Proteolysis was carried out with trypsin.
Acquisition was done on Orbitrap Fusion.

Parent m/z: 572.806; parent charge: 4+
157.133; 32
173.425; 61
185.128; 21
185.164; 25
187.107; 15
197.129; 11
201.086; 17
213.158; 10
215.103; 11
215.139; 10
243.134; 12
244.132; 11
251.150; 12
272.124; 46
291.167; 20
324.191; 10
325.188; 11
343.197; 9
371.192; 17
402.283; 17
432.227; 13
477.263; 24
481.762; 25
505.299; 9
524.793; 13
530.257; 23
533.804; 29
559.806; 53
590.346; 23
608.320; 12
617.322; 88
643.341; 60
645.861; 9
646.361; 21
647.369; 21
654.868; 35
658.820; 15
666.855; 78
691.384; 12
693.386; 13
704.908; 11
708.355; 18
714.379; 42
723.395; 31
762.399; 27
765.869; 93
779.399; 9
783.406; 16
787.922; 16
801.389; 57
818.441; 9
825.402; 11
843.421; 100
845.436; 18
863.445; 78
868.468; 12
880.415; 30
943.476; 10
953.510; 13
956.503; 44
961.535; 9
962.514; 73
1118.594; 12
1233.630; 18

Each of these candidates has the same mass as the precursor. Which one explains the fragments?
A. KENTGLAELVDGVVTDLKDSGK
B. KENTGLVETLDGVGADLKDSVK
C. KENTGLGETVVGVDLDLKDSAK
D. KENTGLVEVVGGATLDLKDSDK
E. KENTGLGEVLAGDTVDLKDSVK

KENTGLAELVDGVVTDLKDSGK, option A. Matched ions (b and y): 19 for A, 2 for B, 2 for C, 2 for D and 2 for E.

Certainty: 99%
Peak labels: 157.133 (int. LA-CO); 185.128 (int. LA); 185.164 (int. LV-CO); 187.107 (y2-NH3); 201.086 (int. AE); 213.158 (int. LV); 215.103 (int. VD); 215.139 (int. EL-CO); 243.134 (int. EL); 244.132 (int. KD); 272.124 (int. VDG); 291.167 (y3); 324.191 (y6++); 343.197 (int. TGLA); 371.192 (int. GLAE); 432.227 (y8++); 481.762 (y9++); 530.257 (b5); 559.806 (y11++); 608.320 (y12-H2O++); 617.322 (y12++); 643.341 (b6); 647.369 (y6); 666.855 (y13++); 714.379 (b7); 723.395 (y14++); 762.399 (y7); 779.399 (y15-NH3++); 787.922 (y15++); 825.402 (b8-H2O); 843.421 (b8); 845.436 (y8-H2O); 863.445 (y8); 956.503 (b9); 962.514 (y9); 1233.630 (y12)